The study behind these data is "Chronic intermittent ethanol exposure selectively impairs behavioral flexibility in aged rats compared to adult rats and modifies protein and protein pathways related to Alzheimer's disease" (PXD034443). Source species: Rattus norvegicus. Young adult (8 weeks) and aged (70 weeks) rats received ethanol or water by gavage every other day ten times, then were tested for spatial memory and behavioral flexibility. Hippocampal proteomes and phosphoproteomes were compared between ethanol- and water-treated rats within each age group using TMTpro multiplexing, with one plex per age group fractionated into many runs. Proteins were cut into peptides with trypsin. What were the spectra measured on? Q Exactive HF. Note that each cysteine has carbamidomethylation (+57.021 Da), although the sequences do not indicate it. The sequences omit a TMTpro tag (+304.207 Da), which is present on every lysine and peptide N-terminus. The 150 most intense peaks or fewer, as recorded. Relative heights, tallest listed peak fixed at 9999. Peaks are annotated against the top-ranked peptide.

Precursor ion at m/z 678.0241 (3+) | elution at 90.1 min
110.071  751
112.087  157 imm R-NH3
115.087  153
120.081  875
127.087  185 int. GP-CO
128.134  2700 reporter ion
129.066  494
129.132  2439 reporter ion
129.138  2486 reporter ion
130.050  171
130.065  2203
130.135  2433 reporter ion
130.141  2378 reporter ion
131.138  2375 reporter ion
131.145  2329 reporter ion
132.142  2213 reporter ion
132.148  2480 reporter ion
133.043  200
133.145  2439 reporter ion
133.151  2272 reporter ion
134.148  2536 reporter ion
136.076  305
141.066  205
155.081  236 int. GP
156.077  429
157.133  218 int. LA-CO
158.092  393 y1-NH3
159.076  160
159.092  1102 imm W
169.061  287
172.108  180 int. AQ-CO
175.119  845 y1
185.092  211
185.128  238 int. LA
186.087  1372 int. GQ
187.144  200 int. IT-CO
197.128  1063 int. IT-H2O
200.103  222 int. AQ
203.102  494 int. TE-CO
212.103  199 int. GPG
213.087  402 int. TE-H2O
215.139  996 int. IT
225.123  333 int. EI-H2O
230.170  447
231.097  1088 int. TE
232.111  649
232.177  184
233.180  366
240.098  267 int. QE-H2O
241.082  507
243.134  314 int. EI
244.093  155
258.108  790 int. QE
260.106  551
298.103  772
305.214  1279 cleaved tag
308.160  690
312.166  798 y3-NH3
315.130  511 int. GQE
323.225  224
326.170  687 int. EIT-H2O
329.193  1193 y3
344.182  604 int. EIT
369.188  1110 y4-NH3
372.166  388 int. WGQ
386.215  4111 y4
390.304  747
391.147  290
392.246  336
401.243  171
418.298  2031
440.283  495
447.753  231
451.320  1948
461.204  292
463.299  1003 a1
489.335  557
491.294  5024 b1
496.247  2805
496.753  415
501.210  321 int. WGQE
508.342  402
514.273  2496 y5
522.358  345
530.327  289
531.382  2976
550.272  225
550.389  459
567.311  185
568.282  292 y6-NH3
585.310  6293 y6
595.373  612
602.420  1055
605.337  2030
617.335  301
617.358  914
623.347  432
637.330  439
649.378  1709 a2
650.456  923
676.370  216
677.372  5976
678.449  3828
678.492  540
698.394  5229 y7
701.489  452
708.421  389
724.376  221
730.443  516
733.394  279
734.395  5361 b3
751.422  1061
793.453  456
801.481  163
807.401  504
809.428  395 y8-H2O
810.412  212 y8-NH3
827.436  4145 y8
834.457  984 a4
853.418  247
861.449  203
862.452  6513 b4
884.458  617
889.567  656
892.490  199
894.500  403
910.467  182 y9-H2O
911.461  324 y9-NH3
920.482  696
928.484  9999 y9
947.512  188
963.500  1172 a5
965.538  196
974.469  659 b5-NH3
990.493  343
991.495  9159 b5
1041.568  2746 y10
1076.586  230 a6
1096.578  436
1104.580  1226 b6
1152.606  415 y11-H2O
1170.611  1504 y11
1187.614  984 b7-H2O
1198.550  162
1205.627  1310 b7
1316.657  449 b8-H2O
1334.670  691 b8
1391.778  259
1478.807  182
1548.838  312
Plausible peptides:
* WWGQEITELAQGPGR 99%
Elemental formula: C86[13C]7H139N23[15N]2O26
Theoretical neutral mass: 2031.0499 Da
Backbone bonds with an ion: 12 of 14
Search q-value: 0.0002
From protein: Phospholipase D2 (Pld2, P70498)
Location: 301-315
Observed mass: 2031.050 Da